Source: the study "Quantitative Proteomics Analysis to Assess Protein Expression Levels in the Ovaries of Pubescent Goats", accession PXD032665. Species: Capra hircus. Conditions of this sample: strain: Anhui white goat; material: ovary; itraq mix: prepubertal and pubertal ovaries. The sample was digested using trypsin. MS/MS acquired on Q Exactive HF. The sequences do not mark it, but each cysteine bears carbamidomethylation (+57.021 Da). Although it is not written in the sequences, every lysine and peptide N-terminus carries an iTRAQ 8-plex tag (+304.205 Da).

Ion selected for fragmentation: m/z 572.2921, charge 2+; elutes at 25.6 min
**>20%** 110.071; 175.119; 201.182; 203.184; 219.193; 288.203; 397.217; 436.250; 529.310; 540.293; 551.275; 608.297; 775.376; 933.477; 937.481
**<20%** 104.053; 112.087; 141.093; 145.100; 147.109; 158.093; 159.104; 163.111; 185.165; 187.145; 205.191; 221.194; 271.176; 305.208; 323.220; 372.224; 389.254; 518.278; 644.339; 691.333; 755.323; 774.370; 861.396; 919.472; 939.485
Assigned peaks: precursor-CH4SO++ = 540.293 | y1 = 175.119 | b2 = 551.275 | y2 = 288.203 | b1 = 436.250 | b3 = 608.297 | y1-NH3 = 158.093 | y3-NH3 = 372.224 | b4-CH4SO = 691.333 | y3 = 389.254 | y4-H2O = 518.278 | b4 = 755.323 | imm(M) = 104.053 | imm(R-NH3) = 112.087 | y2-NH3 = 271.176
Plausible peptides:
1. MDGM(ox)TIR [very strong]
Matched intensity: 39%; Cleavages seen: 6 of 6; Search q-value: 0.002; Protein match: Spliceosome associated factor 3, U4/U6 recycling protein (SART3, A0A452FI92); Species: Capra hircus; Order not shown by the fragments: none